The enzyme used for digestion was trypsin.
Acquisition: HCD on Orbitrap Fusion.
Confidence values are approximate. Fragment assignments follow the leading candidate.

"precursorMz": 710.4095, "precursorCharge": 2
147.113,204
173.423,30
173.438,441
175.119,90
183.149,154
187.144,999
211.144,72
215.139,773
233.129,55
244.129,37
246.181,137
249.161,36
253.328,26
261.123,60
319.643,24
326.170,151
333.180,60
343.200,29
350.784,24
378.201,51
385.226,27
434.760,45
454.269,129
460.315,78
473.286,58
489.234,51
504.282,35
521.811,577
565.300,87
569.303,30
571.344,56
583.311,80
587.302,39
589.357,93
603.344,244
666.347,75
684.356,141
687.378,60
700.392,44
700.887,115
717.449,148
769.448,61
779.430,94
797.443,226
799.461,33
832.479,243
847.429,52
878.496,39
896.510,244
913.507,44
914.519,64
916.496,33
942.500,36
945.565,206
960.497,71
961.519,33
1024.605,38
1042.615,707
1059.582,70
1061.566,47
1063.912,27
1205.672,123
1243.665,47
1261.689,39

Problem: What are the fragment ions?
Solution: y1 +K (147.113); y2 +V (246.181); y4 +TI (460.315); y5 +E (589.357); y6 +K (717.449); y7 +D (832.479); y8 +L (945.565); y8++ (473.286); y9 +P (1042.615); y9++ (521.811); y10 +Y (1205.672); y10++ (603.344); b2 +TL (215.139); b3 +Y (378.201); b8 (960.497); b9 +T (1061.566); y5-H2O (571.344); y9-H2O (1024.605); b8-H2O (942.500); a2 (187.144); internal PL-CO (183.149); internal PL (211.144); internal YP-CO (233.129); internal DK (244.129); internal YP (261.123); internal PLD (326.170); internal PLDK (454.269); internal YPLD (489.234); internal PLDKE (583.311); internal PLDKET (684.356)

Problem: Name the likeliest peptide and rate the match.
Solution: {"TLYPLDKETIVK": "secure, 99%"}

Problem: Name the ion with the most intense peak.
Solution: m/z 187.144 is assigned as a2, that is, the first 2 residues (TL), charge 1+, minus CO.